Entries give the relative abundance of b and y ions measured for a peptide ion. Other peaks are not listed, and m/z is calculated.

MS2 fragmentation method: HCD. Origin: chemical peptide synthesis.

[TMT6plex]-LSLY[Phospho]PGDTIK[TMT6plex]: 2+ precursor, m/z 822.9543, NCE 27
343.254 ... 91 (b1)
376.276 ... 79 (y1)
430.286 ... 45 (b2)
489.360 ... 14 (y2)
543.370 ... 33 (b3)
551.773 ... 2 (y7^2)
590.407 ... 100 (y3)
705.434 ... 5 (y4)
762.456 ... 3 (y5)
786.400 ... 60 (b4)
859.509 ... 64 (y6)
940.474 ... 2 (b6)
1055.501 ... 32 (b7)
1102.538 ... 10 (y7)
1215.622 ... 9 (y8)
1269.633 ... 3 (b9)
1302.654 ... 17 (y9)

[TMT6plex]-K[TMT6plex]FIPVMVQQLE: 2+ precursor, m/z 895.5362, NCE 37
148.060 ... 9 (y1)
261.145 ... 8 (y2)
389.203 ... 2 (y3)
522.354 ... 80 (b5^2)
587.428 ... 18 (b1)
587.875 ... 100 (b6^2)
637.409 ... 43 (b7^2)
701.438 ... 29 (b8^2)
734.497 ... 31 (b2)
765.468 ... 6 (b9^2)
847.581 ... 50 (b3)
944.633 ... 2 (b4)
1043.702 ... 18 (b5)
1174.742 ... 22 (b6)
1273.811 ... 10 (b7)
1401.869 ... 4 (b8)

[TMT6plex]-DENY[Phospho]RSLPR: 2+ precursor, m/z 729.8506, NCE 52
175.119 ... 91 (y1)
272.172 ... 80 (y2)
345.197 ... 100 (b1)
385.256 ... 20 (y3)
472.288 ... 26 (y4)
474.240 ... 40 (b2)
494.210 ... 3 (b5^2)
588.283 ... 48 (b3)
831.312 ... 9 (b4)

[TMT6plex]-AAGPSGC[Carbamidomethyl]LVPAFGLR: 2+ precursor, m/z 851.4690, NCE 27
175.119 ... 53 (y1)
301.207 ... 87 (b1)
345.224 ... 12 (y3)
372.244 ... 86 (b2)
429.266 ... 62 (b3)
492.293 ... 10 (y4)
613.351 ... 15 (b5)
637.340 ... 8 (y12^2)
660.383 ... 100 (y6)
665.850 ... 5 (y13^2)
670.372 ... 7 (b6)
701.369 ... 9 (y14^2)
759.451 ... 16 (y7)
872.535 ... 14 (y8)
943.487 ... 30 (b8)
1032.566 ... 6 (y9)
1042.555 ... 97 (b9)
1089.587 ... 14 (y10)
1210.645 ... 4 (b11)
1273.672 ... 25 (y12)
1330.694 ... 40 (y13)
1357.714 ... 4 (b12)
1401.731 ... 30 (y14)
1527.819 ... 9 (b14)

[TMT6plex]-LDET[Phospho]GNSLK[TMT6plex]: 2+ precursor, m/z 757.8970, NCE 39
343.254 ... 37 (b1)
376.276 ... 81 (y1)
458.281 ... 100 (b2)
489.360 ... 25 (y2)
576.392 ... 23 (y3)
587.324 ... 24 (b3)
690.435 ... 11 (y4)
747.456 ... 32 (y5)
928.470 ... 14 (y6)

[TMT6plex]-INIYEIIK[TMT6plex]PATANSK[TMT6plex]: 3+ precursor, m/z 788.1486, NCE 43
343.254 ... 62 (b1)
376.276 ... 27 (y1)
457.297 ... 100 (b2)
459.266 ... 2 (y7^2)
463.308 ... 32 (y2)
570.381 ... 50 (b3)
577.351 ... 26 (y3)
637.895 ... 14 (y8^2)
648.388 ... 23 (y4)
694.437 ... 5 (y9^2)
723.460 ... 23 (b8^2)
733.445 ... 32 (b4)
749.435 ... 21 (y5)
750.979 ... 4 (y10^2)
807.505 ... 4 (b10^2)
815.501 ... 2 (y11^2)
820.473 ... 13 (y6)
858.029 ... 2 (b11^2)
862.487 ... 80 (b5)
897.032 ... 3 (y12^2)
917.525 ... 93 (y7)
975.571 ... 34 (b6)
1010.596 ... 2 (y14^2)
1088.655 ... 19 (b7)
1274.783 ... 6 (y8)
1387.867 ... 3 (y9)
1445.913 ... 2 (b8)
1500.951 ... 2 (y10)

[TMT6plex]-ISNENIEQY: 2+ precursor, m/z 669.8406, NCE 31
182.081 ... 10 (y1)
310.140 ... 7 (y2)
343.254 ... 8 (b1)
430.286 ... 4 (b2)
544.329 ... 14 (b3)
673.372 ... 28 (b4)
787.415 ... 100 (b5)
900.499 ... 35 (b6)
1029.541 ... 41 (b7)
1157.600 ... 2 (b8)

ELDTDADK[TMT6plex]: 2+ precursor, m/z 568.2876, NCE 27
243.134 ... 21 (b2)
339.187 ... 3 (y4^2)
358.161 ... 12 (b3)
376.276 ... 61 (y1)
389.711 ... 8 (y5^2)
447.224 ... 5 (y6^2)
459.209 ... 9 (b4)
491.303 ... 94 (y2)
503.766 ... 4 (y7^2)
562.340 ... 100 (y3)
574.235 ... 8 (b5)
645.273 ... 5 (b6)
677.367 ... 75 (y4)
778.414 ... 43 (y5)
893.441 ... 55 (y6)

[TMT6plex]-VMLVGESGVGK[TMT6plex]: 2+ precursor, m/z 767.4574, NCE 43
329.239 ... 91 (b1)
376.276 ... 19 (y1)
433.297 ... 46 (y2)
460.279 ... 100 (b2)
532.366 ... 8 (y3)
573.363 ... 60 (b3)
589.387 ... 15 (y4)
672.432 ... 20 (b4)
676.419 ... 20 (y5)
729.453 ... 10 (b5)
805.462 ... 6 (y6)
858.496 ... 9 (b6)
862.483 ... 25 (y7)
945.528 ... 5 (b7)
961.552 ... 11 (y8)
1002.549 ... 6 (b8)
1074.636 ... 5 (y9)
1101.618 ... 2 (b9)
1205.676 ... 6 (y10)

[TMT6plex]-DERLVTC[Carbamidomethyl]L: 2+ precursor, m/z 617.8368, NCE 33
132.102 ... 6 (y1)
292.133 ... 73 (y2)
345.197 ... 100 (b1)
372.216 ... 19 (b4^2)
393.180 ... 31 (y3)
421.750 ... 40 (b5^2)
472.274 ... 37 (b6^2)
474.240 ... 17 (b2)
552.289 ... 71 (b7^2)
630.341 ... 8 (b3)
761.434 ... 14 (y6)
842.493 ... 8 (b5)
890.476 ... 84 (y7)
943.541 ... 6 (b6)